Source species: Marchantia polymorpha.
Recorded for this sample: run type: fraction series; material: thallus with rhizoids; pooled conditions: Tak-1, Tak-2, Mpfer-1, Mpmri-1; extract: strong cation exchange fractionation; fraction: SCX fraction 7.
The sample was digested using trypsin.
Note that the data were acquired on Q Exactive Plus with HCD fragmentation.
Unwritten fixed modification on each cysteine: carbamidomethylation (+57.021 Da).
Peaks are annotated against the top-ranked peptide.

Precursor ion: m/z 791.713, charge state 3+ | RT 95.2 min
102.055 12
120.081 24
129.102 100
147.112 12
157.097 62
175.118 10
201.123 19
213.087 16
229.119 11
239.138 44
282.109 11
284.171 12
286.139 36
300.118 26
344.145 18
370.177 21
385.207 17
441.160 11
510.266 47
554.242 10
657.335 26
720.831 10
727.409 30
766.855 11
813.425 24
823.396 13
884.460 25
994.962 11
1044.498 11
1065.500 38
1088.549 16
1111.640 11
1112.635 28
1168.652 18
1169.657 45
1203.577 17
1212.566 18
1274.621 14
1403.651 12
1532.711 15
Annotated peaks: y1 (147.112), y2 (284.171), y4 (510.266), y5 (657.335), y7 (813.425), y8 (884.460), y10 (1088.549), y11 (1203.577), y12 (1274.621), y13 (1403.651), y14 (1532.711), y14++ (766.855), y15++ (823.396), y18++ (994.962), y19++ (1044.498), b2 (157.097), b3 (286.139), b4 (385.207), a2 (129.102), int VE-CO (201.123), int VE (229.119), int EVD (344.145), imm. E (102.055), imm. F (120.081)
Plausible peptides:
- GVEVDDLIEEADGFAGVFPEHK: 99%
PTMs: none
Theoretical neutral mass: 2372.1172 Da
Explained intensity: 62%
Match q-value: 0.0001
Residues whose order the peaks leave open: G1-V2, D5-L7, G13-F14, G16-V17, P19-E20